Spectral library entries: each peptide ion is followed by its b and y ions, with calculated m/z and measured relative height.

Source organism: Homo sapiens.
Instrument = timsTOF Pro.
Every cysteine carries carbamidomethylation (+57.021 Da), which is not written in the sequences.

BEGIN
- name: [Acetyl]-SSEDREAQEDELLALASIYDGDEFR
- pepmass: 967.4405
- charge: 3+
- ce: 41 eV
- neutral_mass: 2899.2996
  (595.234, 384) [b10²⁺]
  (617.253, 459) [b5]
  (659.755, 1000) [b11²⁺]
  (716.297, 451) [b12²⁺]
  (738.305, 286) [y6]
  (772.839, 790) [b13²⁺]
  (808.358, 481) [b14²⁺]
  (864.900, 669) [b15²⁺]
  (901.369, 406) [y7]
  (945.391, 180) [b8]
  (1014.453, 248) [y8]
  (1074.433, 406) [b9]
  (1101.485, 481) [y9]
  (1172.522, 68) [y10]
  (1285.606, 241) [y11]
  (1318.503, 271) [b11]
END

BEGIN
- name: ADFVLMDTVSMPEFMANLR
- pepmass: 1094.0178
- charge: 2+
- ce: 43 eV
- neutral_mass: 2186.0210
  (334.140, 705) [b3]
  (402.246, 689) [y3]
  (433.208, 689) [b4]
  (546.292, 326) [b5]
  (604.324, 424) [y5]
  (677.333, 447) [b6]
  (751.392, 288) [y6]
  (792.360, 417) [b7]
  (893.407, 629) [b8]
  (977.487, 1000) [y8]
  (992.476, 159) [b9]
  (1079.508, 599) [b10]
  (1108.528, 742) [y9]
  (1195.560, 318) [y10]
  (1210.548, 197) [b11]
  (1294.628, 659) [y11]
  (1510.703, 386) [y13]
END

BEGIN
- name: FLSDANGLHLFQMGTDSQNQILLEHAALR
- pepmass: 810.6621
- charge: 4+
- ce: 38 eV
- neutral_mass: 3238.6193
  (261.160, 958) [b2]
  (430.277, 681) [y4]
  (463.219, 857) [b4]
  (518.319, 933) [y9²⁺]
  (567.336, 790) [y5]
  (639.370, 1000) [y11²⁺]
  (696.379, 891) [y6]
  (809.463, 613) [y7]
  (883.463, 571) [y16²⁺]
  (922.547, 487) [y8]
  (948.983, 966) [y17²⁺]
  (1013.013, 454) [y18²⁺]
  (1035.631, 76) [y9]
  (1103.005, 571) [b20²⁺]
  (1163.690, 479) [y10]
  (1211.618, 992) [y21²⁺]
END

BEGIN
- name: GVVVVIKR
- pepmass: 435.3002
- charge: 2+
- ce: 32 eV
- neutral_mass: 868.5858
  (303.214, 191) [y2]
  (416.298, 392) [y3]
  (515.366, 801) [y4]
  (614.435, 1000) [y5]
  (713.503, 555) [y6]
END